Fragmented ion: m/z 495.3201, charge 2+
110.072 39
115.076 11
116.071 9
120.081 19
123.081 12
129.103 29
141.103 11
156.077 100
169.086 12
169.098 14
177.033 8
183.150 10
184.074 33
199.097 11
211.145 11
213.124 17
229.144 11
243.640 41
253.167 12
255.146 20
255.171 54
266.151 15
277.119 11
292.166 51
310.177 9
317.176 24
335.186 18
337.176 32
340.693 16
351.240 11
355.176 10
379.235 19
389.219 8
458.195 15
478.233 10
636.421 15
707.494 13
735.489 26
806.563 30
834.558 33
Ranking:
1) LRPGLVVVH (confidence 90%)
Mods: none; Molecular formula: C46H80N14O10; Explained intensity: 34%; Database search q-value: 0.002; Taxon: Mus musculus; Measured neutral mass: 988.626 Da; Stretches of unproven order: L1-V6
Assignments:
110.072,immonium H
156.077,y1
253.167,b2-NH3
255.146,y2
636.421,b6
707.494,a7
735.489,b7
806.563,a8
834.558,b8

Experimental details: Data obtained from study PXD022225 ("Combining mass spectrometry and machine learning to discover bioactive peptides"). The sample originates from Mus musculus. Protease: none. The peptide ions were fragmented by HCD.